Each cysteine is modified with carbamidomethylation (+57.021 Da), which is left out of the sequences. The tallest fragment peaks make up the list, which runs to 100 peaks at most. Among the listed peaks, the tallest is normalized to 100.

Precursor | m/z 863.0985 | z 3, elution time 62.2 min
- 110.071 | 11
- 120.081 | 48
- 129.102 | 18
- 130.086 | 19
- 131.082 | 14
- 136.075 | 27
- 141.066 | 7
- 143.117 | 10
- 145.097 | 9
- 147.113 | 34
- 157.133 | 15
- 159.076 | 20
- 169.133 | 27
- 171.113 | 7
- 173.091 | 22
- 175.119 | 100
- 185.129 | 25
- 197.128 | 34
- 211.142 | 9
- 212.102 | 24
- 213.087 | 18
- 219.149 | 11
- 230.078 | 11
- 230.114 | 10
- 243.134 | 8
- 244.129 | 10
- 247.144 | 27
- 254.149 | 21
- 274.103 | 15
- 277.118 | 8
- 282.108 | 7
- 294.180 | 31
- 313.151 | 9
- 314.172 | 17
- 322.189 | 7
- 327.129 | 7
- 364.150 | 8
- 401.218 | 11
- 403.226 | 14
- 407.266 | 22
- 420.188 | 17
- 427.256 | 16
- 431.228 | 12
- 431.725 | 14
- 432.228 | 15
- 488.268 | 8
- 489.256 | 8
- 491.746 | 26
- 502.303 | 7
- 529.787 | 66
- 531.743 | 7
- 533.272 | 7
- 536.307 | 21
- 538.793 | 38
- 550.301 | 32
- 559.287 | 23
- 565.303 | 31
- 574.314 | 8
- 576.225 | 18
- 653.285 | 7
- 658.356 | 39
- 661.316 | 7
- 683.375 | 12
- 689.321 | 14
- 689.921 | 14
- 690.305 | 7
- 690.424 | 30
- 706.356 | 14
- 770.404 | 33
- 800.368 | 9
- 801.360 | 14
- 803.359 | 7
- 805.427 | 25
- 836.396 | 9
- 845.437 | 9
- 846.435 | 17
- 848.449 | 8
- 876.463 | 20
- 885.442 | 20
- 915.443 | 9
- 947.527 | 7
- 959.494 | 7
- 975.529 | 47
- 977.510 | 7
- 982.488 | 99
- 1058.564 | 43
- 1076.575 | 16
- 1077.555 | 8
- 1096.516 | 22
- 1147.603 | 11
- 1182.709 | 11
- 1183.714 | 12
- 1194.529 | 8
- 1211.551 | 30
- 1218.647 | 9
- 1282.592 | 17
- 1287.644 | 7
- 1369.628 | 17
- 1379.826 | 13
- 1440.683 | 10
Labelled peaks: 147.113 = y1, 294.180 = y2, 407.266 = y3, 536.307 = y4, 683.375 = y5, 770.404 = y6, 885.442 = y7, 982.488 = y8, 491.746 = y8^2, 1096.516 = y9, 1211.551 = y10, 1282.592 = y11, 1369.628 = y12, 197.128 = b2, 658.356 = b6, 805.427 = b7, 975.529 = b9, 1076.575 = b10, 1147.603 = b11, 1218.647 = b12, 129.102 = y1-H2O, 130.086 = y1-NH3, 1194.529 = y10-NH3, 1058.564 = b10-H2O, 169.133 = a2, 947.527 = a9, 131.082 = int(AS-CO), 141.066 = int(AS-H2O), 143.117 = int(LG-CO), 145.097 = int(TA-CO), 159.076 = int(AS), 171.113 = int(LG), 173.091 = int(TA), 211.142 = int(PL), 212.102 = int(NP), 213.087 = int(PD), 230.078 = int(DN), 230.114 = int(AAS), 243.134 = int(EL), 244.129 = int(TAA), 274.103 = int(SAD), 277.118 = int(FE), 327.129 = int(DNP), 364.150 = int(SFE), 431.228 = int(PLGY), 559.287 = int(PLGYQ), 576.225 = int(PDSFE), 706.356 = int(PLGYQF), 120.081 = F immonium, 136.075 = Y immonium
Best match: VPLGYQFGITAASADNPDSFELFK, confident
PTMs: none
Elemental formula: C120H175N27O37
Precursor error: +3.7 ppm
Bonds covered: 18 of 23
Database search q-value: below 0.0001
Protein match: L-type lectin-like domain-containing protein (BJF96_g3183, A0A2J8FIW8)
Protein positions: 210-233
Protein's organism: Verticillium dahliae
Neutral mass: 2586.274 Da

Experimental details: Protein cleavage by trypsin. Instrument and fragmentation method: Q Exactive, HCD.